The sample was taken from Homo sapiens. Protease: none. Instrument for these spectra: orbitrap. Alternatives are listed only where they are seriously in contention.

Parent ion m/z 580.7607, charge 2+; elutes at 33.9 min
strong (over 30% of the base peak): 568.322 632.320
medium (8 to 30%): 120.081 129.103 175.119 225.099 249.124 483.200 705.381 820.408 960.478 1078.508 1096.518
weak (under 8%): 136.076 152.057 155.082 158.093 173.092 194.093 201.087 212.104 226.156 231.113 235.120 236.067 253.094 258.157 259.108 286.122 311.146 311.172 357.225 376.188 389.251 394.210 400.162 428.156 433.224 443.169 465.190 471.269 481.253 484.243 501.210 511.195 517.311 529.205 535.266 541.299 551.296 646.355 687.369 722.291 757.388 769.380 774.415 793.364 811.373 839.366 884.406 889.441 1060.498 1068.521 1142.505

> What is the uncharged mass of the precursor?
1159.507 Da, where the mass equals 2 times (m/z − 1.00728).

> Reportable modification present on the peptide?
Affirmative: oxidation on M8.

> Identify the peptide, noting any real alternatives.
EFDHPNVM[Oxidation]R (prob. 0.99)

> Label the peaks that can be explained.
120.081 → imm(F)
158.093 → y1-NH3
175.119 → y1
249.124 → a2
258.157 → y2-CH4SO
259.108 → b2-H2O
311.172 → internal PNV
357.225 → y3-CH4SO
400.162 → internal FDH
471.269 → y4-CH4SO
501.210 → a4
511.195 → b4-H2O
529.205 → b4
535.266 → y4
568.322 → y5-CH4SO
632.320 → y5
705.381 → y6-CH4SO
722.291 → b6-H2O
769.380 → y6
811.373 → a7
820.408 → y7-CH4SO
839.366 → b7
884.406 → y7

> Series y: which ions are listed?
y1, y4, y5, y6 and y7.

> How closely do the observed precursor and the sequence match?
Against the calculated m/z of 580.7613, the error is -1.0 ppm.

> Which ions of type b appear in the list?
b4 and b7.